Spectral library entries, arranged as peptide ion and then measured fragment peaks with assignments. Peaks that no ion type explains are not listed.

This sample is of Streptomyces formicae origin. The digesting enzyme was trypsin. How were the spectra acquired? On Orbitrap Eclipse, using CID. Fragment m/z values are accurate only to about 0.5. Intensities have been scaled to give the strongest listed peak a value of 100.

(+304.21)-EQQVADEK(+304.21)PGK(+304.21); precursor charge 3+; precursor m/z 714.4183
519.32 | 49 "y4 2+"
562.26 | 8 "b2"
583.84 | 55 "y5 2+"
605.37 | 82 "y3"
606.38 | 17 "y3 iso1"
641.37 | 12 "y6 2+"
768.91 | 100 "b8 2+"
854.47 | 12 "y10 2+"
860.49 | 10 "b5"
975.54 | 48 "b6"
976.47 | 11 "b6 iso1"
1104.41 | 9 "b7"
Estimated confidence: 0.99

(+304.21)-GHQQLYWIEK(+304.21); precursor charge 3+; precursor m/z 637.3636
378.20 | 33 "b4 2+"
434.80 | 57 "b5 2+"
451.30 | 45 "y1"
452.29 | 7 "y1 iso1"
499.28 | 8 "b2"
516.24 | 79 "b6 2+"
562.30 | 8 "y2-H2O"
580.34 | 100 "y2"
581.36 | 30 "y2 iso1"
609.32 | 60 "b7 2+ or b3-H2O"
665.76 | 39 "b8 2+"
693.48 | 45 "y3"
694.39 | 17 "y3 iso1"
730.84 | 39 "b9 2+"
879.52 | 37 "y4"
880.50 | 26 "y4 iso1"
1031.57 | 6 "b6"
1042.52 | 17 "y5"
Estimated confidence: 0.99

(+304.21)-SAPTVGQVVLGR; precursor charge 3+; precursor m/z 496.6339
232.09 | 43 "y2"
345.26 | 36 "y3"
364.71 | 12 "y7 2+"
380.74 | 24 "b5 2+"
409.27 | 28 "b6 2+"
414.21 | 9 "y8 2+"
444.30 | 94 "y4"
463.30 | 11 "b2"
473.22 | 28 "b7 2+"
490.61 | 6 "prec-H2O 3+"
513.80 | 18 "y10 2+ or b8-H2O 2+"
522.81 | 100 "b8 2+"
543.34 | 29 "y5"
544.27 | 7 "y5 iso1"
563.26 | 5 "b9-H2O 2+"
572.31 | 66 "b9 2+"
628.89 | 81 "b10 2+"
643.36 | 7 "b4-H2O"
657.42 | 7 "b11 2+"
661.38 | 14 "b4"
671.40 | 14 "y6"
728.49 | 33 "y7"
729.46 | 9 "y7 iso1"
760.42 | 10 "b5"
817.49 | 5 "b6"
Estimated confidence: 0.99

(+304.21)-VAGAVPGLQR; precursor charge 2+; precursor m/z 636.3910
376.26 | 15 "a1"
404.35 | 60 "b1"
475.35 | 25 "b2"
532.29 | 7 "b3"
553.34 | 20 "y5-NH3"
570.39 | 41 "y5"
603.47 | 18 "b4"
627.36 | 12 "prec-H2O 2+"
669.36 | 8 "y6"
702.50 | 74 "b5"
703.54 | 4 "b5 iso1"
740.47 | 5 "y7"
797.46 | 34 "y8"
868.53 | 100 "y9"
869.36 | 7 "y9 iso1"
969.59 | 10 "b8"
1097.61 | 17 "b9"
Estimated confidence: 0.99